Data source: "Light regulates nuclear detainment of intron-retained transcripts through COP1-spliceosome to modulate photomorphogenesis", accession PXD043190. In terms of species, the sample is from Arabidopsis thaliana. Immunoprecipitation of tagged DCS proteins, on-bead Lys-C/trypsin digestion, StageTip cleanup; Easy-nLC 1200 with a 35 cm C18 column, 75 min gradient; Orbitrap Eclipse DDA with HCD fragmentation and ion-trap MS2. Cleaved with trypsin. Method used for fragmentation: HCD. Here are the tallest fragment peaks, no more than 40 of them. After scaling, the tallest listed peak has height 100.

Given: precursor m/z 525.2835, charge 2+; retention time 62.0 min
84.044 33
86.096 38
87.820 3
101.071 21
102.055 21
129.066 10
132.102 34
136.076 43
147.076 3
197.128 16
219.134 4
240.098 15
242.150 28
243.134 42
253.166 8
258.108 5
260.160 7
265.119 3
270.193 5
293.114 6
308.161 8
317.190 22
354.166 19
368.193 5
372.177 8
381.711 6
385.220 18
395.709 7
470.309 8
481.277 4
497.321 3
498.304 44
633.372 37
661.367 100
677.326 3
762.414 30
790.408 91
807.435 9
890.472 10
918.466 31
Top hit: IRDLYEQL (0.99)
Modifications: none
Formula: C47H76N12O15
Protein: Phosphoribulokinase, chloroplastic (At1g32060, P25697)
Termini: one end was not made by the enzyme
Order taken from the database: I1-R2
Fragment assignments: [(84.04, "imm E-18"), (86.10, "imm L/I"), (101.07, "imm Q"), (102.06, "imm E"), (132.10, "y1"), (136.08, "imm Y"), (240.10, "int. EQ-18"), (242.15, "y2-18"), (243.13, "y2-17"), (253.17, "b2-17"), (258.11, "int. EQ"), (260.16, "y2"), (265.12, "int. YE-28"), (270.19, "b2"), (293.11, "int. YE"), (368.19, "b3-17"), (372.18, "y3-17"), (385.22, "b3"), (395.71, "b6^2+"), (470.31, "a4"), (481.28, "b4-17"), (498.30, "b4"), (633.37, "a5"), (661.37, "b5"), (762.41, "a6"), (790.41, "b6"), (890.47, "a7"), (918.47, "b7")]